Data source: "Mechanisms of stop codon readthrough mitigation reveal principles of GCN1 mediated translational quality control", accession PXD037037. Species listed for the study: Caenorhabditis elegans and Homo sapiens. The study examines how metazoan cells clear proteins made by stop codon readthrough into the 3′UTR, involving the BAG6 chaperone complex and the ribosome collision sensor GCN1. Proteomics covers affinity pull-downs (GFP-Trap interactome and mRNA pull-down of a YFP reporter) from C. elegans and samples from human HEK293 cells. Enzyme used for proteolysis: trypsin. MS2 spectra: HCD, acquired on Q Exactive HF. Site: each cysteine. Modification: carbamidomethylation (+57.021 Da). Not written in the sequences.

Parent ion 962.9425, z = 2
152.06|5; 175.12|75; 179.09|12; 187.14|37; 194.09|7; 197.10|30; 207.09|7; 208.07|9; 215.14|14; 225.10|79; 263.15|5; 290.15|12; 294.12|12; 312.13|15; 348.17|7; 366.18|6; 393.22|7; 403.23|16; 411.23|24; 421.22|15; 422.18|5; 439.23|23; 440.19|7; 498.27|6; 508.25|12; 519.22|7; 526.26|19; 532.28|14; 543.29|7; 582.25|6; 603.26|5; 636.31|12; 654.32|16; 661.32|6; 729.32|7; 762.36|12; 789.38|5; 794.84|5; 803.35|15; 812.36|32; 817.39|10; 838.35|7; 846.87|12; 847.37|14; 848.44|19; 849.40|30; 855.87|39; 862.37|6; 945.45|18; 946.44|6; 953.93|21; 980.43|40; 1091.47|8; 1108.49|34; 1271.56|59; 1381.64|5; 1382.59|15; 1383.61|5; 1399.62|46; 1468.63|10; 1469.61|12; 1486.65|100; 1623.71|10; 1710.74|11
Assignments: y1 +R = 175.12, y2 +D = 290.15, y3 +I = 403.23, y4 +E = 532.28, y5 +E = 661.32, y6 +T = 762.36, y7 +S = 849.40, y8 +M = 980.43, y9 +Q = 1108.49, y10 +Y = 1271.56, y11 +Q = 1399.62, y12 +S = 1486.65, y13 +H = 1623.71, y13++ = 812.36, y14 +S = 1710.74, y14++ = 855.87, b2 +TI = 215.14, b4 +SH = 439.23, b5 +S = 526.26, b6 +Q = 654.32, b7 +Y = 817.39, b8 +Q = 945.45, b10++ +MS = 582.25, y9-NH3 = 1091.47, y11-NH3 = 1382.59, y12-H2O = 1468.63, y12-NH3 = 1469.61, y13-H2O++ = 803.35, y14-H2O++ = 846.87, y14-NH3++ = 847.37, b4-H2O = 421.22, b5-H2O = 508.25, b6-H2O = 636.31, a2 = 187.14, a4 = 411.23, a5 = 498.27, p-H2O++ = 953.93, SH-CO internal = 197.10, SH-H2O internal = 207.09, SH internal = 225.10, SHS-H2O internal = 294.12, SHS internal = 312.13, SHSQ internal = 440.19
Suggested sequence: TISHSQYQMSTEEIDR
Estimated probability: 0.99
Molecular formula: C79H125N23O31S
Bond coverage: 14 of 15
Order not fixed by the main ion series: T1-I2